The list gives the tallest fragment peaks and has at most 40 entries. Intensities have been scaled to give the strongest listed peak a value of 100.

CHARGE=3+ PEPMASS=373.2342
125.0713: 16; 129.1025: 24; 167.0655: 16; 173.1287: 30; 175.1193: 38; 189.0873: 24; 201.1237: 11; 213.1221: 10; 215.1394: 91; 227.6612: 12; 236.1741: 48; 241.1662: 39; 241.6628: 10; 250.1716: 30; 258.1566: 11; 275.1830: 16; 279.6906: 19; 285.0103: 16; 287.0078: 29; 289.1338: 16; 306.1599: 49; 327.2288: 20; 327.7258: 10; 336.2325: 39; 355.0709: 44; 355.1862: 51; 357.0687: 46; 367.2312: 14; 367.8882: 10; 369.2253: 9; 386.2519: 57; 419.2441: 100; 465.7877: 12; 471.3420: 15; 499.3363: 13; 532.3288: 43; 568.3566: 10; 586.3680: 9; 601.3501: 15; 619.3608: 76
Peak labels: 175.1193 y1 +R, 306.1599 y2 +M, 419.2441 y3 +I, 532.3288 y4 +L, 619.3608 y5 +S, 258.1566 b2 +RT, 386.2519 b3 +K, 499.3363 b4 +L, 250.1716 b4 2+, 586.3680 b5 +S, 289.1338 y2-NH3, 601.3501 y5-H2O, 369.2253 b3-NH3, 241.1662 b4-H2O 2+, 568.3566 b5-H2O, 471.3420 a4, 367.2312 precursor-H2O 3+, 173.1287 LS-CO internal, 201.1237 LS internal
Putative peptide: RTKLSLIMR - 0.99
PTMs: none
Molecular formula: C48H92N16O12S
Monoisotopic mass: 1116.6801 Da
Precursor error: +0.6 ppm
Explained intensity: 51%
Cleavages seen: 7 of 8
Organism: Homo sapiens
Stretches of unproven order: R1-T2

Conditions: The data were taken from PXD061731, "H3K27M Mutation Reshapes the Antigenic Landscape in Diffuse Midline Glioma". Biological source: Homo sapiens. Experimental condition: strain: BT245; material: cells; genotype: H3K27M mutant (parental); health: diffuse midline glioma, H3K27-altered; treatment: untreated; medium: tumour stem medium; extract: HLA class I immunoprecipitation (W6/32). Was there a digestion step? No, the peptides were measured without protease treatment. Fragmentation was carried out by HCD, with Orbitrap Exploris 480 as the instrument.